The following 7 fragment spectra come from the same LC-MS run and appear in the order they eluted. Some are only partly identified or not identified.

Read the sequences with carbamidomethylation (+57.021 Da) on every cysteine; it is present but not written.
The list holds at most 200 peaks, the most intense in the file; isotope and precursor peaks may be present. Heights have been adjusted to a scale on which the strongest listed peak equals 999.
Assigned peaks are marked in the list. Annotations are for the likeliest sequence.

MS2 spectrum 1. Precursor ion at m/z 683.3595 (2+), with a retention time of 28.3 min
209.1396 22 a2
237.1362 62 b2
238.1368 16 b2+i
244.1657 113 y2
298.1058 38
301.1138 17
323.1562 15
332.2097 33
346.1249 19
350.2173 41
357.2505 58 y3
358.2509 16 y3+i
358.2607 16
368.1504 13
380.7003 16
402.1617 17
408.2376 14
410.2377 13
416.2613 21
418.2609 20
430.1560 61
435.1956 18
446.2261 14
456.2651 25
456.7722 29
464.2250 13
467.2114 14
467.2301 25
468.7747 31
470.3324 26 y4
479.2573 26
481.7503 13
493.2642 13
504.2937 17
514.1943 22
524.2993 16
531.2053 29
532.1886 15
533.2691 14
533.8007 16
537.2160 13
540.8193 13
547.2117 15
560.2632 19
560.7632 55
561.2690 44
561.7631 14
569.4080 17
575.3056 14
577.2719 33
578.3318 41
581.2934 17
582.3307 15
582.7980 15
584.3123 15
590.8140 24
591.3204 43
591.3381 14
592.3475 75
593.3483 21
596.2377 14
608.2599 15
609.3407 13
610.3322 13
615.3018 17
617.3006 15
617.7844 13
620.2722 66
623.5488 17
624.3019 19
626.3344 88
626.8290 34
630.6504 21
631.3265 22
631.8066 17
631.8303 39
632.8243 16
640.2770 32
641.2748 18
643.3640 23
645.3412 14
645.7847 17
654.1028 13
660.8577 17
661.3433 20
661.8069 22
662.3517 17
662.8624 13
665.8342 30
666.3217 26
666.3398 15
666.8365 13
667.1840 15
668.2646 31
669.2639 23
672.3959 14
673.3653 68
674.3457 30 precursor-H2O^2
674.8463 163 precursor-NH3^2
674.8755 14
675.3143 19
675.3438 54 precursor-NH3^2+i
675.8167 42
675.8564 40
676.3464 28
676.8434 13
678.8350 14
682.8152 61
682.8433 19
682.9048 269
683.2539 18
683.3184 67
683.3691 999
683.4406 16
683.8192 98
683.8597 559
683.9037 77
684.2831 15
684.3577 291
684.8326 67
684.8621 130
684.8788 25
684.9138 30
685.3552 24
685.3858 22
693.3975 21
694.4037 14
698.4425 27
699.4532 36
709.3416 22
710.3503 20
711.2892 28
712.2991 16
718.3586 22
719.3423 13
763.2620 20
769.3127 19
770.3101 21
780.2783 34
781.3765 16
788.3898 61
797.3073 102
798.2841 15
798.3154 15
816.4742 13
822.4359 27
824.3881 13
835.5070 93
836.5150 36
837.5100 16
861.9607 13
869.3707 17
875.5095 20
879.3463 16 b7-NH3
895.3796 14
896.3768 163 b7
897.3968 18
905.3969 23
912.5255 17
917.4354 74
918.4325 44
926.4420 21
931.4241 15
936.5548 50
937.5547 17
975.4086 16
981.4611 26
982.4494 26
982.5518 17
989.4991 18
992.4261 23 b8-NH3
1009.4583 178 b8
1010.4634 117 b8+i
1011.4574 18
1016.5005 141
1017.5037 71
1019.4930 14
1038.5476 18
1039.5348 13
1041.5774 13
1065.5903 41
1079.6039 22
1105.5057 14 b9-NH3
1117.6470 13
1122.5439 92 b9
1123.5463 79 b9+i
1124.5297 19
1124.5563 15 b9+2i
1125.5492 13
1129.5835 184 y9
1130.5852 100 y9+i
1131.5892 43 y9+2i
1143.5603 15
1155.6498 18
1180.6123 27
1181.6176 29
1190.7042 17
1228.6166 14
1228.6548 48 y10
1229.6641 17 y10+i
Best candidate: HVCNRNDLIPK [uncertain, 60%]

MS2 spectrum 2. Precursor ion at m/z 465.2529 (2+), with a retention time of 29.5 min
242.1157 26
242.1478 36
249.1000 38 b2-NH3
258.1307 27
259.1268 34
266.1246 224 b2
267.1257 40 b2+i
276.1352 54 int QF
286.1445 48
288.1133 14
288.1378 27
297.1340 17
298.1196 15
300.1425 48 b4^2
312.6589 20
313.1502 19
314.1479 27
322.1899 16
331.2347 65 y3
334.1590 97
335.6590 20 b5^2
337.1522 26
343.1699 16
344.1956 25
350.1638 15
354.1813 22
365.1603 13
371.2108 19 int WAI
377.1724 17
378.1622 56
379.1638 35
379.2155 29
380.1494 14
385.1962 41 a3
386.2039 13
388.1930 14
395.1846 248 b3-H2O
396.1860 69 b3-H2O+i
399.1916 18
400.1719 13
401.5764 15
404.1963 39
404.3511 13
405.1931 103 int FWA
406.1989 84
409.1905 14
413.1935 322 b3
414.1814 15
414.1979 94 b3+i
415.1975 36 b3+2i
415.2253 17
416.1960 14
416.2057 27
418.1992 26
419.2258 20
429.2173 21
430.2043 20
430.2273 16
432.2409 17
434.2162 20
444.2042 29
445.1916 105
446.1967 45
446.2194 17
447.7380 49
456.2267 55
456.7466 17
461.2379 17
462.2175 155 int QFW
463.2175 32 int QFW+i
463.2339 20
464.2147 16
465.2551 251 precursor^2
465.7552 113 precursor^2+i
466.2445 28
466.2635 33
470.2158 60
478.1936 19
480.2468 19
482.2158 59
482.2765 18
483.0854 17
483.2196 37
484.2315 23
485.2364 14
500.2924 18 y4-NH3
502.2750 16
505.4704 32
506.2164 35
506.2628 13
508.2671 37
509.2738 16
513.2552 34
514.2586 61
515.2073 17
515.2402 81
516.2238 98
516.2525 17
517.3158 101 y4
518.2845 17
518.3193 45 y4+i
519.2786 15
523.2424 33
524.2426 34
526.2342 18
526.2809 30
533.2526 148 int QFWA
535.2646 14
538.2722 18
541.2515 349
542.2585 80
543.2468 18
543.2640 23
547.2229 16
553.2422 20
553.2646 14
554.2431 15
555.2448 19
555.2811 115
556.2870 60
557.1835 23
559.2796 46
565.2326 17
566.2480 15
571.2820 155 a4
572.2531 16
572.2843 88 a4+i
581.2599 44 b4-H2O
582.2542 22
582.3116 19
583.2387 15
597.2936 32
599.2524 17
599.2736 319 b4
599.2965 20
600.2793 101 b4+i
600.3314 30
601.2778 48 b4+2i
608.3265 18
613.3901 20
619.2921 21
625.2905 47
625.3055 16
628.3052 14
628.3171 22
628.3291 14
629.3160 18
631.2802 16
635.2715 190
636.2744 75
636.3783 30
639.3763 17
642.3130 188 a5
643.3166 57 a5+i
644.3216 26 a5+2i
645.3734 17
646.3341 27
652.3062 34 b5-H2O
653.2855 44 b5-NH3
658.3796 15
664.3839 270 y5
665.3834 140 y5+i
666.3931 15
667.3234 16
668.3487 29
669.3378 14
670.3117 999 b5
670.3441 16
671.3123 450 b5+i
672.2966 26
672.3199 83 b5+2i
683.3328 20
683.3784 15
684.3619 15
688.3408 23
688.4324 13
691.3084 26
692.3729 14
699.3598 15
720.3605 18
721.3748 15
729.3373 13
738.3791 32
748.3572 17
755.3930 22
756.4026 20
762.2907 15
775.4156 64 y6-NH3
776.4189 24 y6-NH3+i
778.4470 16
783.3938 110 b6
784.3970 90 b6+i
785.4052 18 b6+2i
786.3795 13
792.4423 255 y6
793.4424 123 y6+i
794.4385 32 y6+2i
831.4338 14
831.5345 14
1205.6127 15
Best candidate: HQFWAIK [probable, 90%]
Intensity explained: 57% | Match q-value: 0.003 | Order taken from the database: none

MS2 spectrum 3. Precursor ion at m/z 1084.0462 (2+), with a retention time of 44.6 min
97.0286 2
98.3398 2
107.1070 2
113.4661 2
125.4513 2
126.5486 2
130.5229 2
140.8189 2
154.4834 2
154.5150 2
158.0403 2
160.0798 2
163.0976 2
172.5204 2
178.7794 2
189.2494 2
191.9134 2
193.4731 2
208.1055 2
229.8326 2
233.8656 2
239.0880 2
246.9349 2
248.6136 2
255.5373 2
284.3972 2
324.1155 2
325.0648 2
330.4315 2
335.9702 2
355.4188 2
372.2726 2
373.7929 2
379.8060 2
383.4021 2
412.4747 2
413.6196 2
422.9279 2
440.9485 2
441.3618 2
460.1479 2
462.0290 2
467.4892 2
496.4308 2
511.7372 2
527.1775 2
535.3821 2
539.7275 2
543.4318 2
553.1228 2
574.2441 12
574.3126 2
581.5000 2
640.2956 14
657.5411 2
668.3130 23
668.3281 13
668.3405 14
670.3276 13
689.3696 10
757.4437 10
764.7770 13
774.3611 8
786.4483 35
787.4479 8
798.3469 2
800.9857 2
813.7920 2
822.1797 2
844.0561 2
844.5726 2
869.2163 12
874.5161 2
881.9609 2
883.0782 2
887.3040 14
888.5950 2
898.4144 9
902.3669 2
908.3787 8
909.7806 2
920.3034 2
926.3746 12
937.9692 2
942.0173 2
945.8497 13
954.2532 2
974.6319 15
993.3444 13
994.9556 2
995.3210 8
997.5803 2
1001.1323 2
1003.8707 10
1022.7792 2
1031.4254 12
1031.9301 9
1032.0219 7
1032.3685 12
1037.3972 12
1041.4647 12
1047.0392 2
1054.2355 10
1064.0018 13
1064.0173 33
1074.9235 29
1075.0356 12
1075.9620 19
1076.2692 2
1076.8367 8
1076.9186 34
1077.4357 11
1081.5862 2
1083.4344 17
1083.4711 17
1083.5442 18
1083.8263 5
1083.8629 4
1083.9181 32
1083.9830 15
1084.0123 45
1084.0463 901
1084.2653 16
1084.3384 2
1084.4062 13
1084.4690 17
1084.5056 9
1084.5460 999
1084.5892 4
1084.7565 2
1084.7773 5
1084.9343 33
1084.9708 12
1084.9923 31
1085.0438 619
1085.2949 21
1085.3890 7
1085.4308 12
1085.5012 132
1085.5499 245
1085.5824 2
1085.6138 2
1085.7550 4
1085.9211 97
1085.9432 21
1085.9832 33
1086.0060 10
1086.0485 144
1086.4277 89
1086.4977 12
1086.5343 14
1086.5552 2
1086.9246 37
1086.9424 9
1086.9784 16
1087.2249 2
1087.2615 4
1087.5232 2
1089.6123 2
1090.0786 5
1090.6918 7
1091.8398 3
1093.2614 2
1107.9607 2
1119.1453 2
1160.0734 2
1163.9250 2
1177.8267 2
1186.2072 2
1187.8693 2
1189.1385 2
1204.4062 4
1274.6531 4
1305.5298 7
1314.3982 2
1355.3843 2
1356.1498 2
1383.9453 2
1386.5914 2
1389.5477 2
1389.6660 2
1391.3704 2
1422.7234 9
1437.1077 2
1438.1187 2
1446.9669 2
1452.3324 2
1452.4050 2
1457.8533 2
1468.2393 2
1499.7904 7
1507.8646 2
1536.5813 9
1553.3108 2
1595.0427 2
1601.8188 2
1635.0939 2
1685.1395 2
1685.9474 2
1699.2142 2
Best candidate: unknown

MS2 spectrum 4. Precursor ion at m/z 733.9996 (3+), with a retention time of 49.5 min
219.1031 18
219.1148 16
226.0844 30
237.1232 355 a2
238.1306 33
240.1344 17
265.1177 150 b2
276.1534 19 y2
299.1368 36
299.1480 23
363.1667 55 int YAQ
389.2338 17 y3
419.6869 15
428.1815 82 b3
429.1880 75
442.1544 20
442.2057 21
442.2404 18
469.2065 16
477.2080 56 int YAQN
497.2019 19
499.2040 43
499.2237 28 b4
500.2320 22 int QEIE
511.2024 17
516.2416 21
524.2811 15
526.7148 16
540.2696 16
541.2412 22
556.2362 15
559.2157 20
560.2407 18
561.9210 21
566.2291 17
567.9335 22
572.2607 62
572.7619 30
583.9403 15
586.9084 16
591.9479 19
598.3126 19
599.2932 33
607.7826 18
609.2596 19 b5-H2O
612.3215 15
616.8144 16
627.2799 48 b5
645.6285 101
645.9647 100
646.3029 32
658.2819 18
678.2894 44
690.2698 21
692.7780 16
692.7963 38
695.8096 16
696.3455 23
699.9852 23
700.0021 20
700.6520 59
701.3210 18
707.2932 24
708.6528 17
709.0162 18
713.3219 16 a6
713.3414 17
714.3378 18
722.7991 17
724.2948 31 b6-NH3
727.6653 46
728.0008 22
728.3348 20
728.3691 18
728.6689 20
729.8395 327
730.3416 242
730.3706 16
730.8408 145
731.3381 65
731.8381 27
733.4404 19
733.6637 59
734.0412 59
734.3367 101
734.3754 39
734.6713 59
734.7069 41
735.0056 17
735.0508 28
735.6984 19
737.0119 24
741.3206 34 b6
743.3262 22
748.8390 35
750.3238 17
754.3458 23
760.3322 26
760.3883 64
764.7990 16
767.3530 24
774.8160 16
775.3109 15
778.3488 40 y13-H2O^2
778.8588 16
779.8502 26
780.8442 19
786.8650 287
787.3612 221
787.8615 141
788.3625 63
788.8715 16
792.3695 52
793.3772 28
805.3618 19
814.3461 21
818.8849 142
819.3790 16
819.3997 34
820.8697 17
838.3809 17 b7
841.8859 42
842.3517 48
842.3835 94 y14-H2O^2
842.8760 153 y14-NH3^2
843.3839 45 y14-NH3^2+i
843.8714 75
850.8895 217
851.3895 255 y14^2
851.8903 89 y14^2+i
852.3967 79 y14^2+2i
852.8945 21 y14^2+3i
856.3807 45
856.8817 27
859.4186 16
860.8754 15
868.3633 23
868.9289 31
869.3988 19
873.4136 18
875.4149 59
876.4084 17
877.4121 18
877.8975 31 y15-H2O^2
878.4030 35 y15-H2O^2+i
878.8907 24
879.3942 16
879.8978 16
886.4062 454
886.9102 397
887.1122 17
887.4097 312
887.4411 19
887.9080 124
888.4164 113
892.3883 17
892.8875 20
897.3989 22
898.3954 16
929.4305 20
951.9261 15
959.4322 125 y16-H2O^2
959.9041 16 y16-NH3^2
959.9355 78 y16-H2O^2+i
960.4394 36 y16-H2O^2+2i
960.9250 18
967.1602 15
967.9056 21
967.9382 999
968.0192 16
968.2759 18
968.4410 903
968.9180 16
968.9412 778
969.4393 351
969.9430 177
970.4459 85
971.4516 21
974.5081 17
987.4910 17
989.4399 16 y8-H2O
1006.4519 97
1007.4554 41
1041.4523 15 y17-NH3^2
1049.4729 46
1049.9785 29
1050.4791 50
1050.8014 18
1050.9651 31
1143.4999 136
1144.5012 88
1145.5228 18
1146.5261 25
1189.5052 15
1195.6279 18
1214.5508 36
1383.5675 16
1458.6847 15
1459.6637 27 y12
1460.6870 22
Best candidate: TYYAQNPFAHMDDQEIEK [outside chance, 35%]

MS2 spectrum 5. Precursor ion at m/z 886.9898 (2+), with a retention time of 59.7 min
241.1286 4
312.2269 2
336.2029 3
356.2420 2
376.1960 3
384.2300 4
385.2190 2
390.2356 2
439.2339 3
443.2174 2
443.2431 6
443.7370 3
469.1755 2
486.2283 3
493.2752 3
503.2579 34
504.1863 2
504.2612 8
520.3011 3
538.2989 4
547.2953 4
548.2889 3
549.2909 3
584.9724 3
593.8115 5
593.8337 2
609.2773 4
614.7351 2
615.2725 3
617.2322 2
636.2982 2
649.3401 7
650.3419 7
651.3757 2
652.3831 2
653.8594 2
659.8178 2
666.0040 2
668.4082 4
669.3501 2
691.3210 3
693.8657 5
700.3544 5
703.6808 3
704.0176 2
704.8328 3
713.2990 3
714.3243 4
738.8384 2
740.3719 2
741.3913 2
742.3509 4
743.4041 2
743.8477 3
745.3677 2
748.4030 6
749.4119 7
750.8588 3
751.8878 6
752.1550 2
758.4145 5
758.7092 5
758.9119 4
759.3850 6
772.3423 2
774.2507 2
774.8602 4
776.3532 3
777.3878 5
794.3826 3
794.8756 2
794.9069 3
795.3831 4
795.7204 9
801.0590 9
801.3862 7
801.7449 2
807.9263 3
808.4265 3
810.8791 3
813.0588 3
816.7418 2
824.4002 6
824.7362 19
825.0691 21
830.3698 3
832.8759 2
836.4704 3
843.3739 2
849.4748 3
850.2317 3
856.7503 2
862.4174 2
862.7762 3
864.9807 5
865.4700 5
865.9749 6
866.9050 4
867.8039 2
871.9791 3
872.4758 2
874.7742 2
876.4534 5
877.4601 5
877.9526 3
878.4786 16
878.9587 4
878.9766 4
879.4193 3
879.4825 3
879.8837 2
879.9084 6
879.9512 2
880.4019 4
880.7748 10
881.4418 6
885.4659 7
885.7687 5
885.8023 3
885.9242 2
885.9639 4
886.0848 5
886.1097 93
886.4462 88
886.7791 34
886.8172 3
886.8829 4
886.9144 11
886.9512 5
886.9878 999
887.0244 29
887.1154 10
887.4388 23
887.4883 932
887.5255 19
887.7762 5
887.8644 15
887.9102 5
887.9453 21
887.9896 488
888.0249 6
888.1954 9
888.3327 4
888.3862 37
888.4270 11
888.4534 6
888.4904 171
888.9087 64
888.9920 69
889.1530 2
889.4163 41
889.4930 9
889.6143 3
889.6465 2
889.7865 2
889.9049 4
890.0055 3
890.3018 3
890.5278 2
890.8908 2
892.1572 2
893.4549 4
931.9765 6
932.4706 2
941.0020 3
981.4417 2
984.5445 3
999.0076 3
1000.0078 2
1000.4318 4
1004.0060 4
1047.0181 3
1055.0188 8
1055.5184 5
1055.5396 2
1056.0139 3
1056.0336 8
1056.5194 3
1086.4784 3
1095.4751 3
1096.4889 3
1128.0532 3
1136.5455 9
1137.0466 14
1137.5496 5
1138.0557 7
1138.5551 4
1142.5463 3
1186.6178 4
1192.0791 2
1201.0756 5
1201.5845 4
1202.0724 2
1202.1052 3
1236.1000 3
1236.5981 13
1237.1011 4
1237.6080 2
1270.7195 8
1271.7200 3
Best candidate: none found

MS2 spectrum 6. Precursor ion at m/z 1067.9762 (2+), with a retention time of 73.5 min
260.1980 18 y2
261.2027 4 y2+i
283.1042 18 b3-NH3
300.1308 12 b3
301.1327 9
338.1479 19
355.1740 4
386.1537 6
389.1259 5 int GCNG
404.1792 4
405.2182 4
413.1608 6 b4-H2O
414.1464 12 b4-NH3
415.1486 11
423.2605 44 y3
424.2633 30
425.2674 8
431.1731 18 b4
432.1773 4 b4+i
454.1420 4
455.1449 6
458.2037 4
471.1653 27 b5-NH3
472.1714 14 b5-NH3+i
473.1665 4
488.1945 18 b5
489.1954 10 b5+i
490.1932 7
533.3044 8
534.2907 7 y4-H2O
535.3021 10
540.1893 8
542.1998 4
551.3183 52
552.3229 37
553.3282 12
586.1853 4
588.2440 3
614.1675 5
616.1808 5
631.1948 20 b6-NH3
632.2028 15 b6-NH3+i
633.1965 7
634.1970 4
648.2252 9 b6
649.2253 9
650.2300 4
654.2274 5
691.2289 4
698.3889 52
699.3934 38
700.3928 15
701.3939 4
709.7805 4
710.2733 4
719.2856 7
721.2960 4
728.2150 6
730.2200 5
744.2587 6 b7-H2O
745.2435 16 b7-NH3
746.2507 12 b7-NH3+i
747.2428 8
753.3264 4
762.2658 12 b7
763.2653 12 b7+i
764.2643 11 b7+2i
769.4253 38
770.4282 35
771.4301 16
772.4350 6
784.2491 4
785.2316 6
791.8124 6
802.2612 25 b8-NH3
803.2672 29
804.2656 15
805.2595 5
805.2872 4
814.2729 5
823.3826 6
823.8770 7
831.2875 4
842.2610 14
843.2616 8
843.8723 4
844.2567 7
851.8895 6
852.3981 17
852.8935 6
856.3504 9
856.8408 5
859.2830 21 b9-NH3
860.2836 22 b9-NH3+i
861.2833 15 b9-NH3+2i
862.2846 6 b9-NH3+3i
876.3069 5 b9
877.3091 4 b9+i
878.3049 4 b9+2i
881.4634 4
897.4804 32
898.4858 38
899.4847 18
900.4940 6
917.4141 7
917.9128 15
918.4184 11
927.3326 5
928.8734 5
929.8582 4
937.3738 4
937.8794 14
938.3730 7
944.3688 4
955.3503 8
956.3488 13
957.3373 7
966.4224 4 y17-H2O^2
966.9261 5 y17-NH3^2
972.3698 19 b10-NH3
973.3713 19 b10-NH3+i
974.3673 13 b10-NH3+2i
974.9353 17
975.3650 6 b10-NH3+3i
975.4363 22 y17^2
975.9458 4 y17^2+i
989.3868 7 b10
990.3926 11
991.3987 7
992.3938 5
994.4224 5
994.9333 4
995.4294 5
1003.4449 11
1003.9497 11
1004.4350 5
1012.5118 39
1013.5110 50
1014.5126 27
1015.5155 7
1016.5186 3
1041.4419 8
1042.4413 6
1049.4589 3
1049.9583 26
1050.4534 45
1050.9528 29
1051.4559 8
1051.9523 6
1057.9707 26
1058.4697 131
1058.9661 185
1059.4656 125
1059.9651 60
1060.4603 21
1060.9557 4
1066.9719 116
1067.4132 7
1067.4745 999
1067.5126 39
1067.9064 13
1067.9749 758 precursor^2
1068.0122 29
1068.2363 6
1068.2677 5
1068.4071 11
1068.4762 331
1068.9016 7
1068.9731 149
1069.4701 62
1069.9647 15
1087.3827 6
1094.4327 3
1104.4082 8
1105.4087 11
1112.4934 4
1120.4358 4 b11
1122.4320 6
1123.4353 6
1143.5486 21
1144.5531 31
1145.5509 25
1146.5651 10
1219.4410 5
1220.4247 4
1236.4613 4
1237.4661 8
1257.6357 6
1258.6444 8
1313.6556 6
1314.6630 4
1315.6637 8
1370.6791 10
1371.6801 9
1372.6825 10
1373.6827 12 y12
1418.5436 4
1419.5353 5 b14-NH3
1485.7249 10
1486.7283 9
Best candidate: QGNMGCNGGLMTQSFEYLK [secure, 99%]
Intensity explained: 25% | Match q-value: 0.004 | Order taken from the database: Q1-G2, T12-E16, L18-K19

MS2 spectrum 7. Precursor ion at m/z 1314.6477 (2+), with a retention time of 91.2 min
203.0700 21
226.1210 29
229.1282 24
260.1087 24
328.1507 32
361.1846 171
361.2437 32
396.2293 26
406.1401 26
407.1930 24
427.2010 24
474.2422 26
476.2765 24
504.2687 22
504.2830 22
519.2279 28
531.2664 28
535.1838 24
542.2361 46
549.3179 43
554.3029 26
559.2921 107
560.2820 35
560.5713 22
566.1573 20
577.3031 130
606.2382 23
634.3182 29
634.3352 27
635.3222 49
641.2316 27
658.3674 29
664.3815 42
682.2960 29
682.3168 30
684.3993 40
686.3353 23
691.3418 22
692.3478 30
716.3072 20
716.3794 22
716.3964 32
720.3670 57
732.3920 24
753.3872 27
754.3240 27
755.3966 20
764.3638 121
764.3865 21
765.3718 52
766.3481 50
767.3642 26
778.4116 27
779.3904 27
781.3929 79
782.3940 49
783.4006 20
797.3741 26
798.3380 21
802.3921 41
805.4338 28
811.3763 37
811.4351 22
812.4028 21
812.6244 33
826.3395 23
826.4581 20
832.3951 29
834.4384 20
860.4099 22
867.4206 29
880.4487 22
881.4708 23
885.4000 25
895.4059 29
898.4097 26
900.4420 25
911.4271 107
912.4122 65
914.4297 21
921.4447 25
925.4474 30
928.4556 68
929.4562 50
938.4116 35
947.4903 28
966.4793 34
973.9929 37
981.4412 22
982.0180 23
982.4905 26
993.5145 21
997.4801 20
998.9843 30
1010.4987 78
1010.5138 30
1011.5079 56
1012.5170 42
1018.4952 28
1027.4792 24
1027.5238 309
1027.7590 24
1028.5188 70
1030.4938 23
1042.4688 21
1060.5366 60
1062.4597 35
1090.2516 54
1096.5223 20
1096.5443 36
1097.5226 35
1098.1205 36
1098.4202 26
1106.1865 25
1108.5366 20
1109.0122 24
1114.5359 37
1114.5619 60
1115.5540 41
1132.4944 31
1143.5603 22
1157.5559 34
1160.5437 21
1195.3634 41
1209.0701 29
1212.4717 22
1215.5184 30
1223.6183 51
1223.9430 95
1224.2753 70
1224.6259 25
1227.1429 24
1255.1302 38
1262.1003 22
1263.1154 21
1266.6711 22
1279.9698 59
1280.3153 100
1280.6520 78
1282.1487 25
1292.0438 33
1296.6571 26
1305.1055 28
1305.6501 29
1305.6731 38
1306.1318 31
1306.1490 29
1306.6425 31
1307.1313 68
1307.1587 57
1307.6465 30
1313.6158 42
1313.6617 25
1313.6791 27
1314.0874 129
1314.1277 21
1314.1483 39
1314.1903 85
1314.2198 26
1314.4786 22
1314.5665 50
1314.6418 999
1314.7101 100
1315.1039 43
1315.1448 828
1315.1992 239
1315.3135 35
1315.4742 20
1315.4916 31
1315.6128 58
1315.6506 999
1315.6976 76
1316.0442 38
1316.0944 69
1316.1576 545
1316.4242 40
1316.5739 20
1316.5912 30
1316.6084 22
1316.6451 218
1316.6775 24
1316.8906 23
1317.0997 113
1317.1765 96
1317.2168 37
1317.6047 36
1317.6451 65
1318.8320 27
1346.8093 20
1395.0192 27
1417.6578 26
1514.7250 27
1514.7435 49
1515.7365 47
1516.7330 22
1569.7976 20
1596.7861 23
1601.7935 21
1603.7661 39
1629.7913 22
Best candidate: unidentified

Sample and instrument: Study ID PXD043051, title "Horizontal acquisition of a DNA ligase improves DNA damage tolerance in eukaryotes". Sample: Adineta vaga. Recorded for this sample: material: whole animal soluble protein extract. Cleavage enzyme: trypsin. Spectra from timsTOF Pro.